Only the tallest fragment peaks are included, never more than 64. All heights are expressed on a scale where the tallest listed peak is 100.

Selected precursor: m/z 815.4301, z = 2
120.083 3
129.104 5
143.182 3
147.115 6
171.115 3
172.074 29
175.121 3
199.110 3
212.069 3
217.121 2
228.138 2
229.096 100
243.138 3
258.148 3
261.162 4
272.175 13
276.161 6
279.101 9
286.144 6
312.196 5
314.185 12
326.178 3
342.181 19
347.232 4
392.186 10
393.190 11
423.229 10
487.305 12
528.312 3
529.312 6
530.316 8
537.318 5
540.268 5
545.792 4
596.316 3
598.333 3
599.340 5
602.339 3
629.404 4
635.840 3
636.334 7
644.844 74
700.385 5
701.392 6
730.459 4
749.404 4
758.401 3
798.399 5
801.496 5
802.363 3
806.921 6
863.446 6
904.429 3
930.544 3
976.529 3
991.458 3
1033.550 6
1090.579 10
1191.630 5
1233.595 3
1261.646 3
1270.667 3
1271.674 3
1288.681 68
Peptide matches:
1. NGGLPTGGLNFDSKPR	very high
Modifications: none | Elemental formula: C70H112N22O23 | Calculated monoisotopic mass: 1628.8271 Da | Share of listed intensity explained: 73% | Bond coverage: 13 of 15 | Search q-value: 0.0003 | Protein: Xylose isomerase (xylA, A0AB35FZT3) | Location: 330-345 | Neutral mass: 1628.846 Da | Order not shown by the fragments: N1-G2, S13-K14
Fragment assignments: 120.083 = F immonium, 171.115 = int(GL), 172.074 = b2, 175.121 = y1, 199.110 = int(PT), 212.069 = b3-17, 228.138 = int(LN), 229.096 = b3, 272.175 = y2, 312.196 = int(LPT), 314.185 = a4, 342.181 = b4, 487.305 = y4, 545.792 = y10^2, 596.316 = y11^2, 602.339 = y5, 635.840 = y12-18^2, 636.334 = y12-17^2, 644.844 = y12^2, 701.392 = y13^2, 749.404 = y6, 806.921 = prec-17^2, 863.446 = y7, 976.529 = y8, 1033.550 = y9, 1090.579 = y10, 1191.630 = y11, 1270.667 = y12-18, 1271.674 = y12-18 iso1, 1288.681 = y12

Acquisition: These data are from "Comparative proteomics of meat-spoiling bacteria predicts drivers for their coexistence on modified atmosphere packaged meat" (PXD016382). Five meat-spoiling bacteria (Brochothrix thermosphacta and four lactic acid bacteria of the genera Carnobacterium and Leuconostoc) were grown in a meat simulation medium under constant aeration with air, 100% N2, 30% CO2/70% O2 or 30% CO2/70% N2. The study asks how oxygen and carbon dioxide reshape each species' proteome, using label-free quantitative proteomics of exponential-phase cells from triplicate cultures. Sample details: material: bacterial cells; medium: meat simulation medium; time: exponential growth phase. Proteolysis was carried out with trypsin. Acquired on Q Exactive HF-X with HCD.